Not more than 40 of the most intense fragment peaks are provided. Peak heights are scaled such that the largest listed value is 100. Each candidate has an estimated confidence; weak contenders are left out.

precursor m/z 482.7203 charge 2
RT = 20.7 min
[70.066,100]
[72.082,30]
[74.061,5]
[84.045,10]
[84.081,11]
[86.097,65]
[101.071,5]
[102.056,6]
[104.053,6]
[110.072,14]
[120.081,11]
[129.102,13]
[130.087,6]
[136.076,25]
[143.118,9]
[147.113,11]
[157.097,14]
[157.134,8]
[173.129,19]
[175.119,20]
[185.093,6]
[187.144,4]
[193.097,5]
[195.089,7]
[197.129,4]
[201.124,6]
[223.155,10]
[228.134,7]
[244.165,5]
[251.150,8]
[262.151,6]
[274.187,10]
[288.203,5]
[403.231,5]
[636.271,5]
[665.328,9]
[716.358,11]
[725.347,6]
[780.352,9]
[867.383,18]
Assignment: PSDFDEVR (90%)
PTMs: none | Theoretical neutral mass: 963.4298 Da | Precursor mass error: -3.9 ppm | Explained intensity: 46% | Backbone bonds with an ion: 6 of 7 | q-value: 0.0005
Assignments: 175.119 [y1], 274.187 [y2], 403.231 [y3], 665.328 [y5], 780.352 [y6], 867.383 [y7], 185.093 [b2], 157.097 [a2], 70.066 [immonium P], 72.082 [immonium V], 84.045 [immonium E-H2O], 102.056 [immonium E], 120.081 [immonium F]

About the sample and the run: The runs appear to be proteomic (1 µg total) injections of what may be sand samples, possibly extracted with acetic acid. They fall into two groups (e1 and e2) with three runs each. Proteolysis was carried out with trypsin. Fragmentation method: HCD.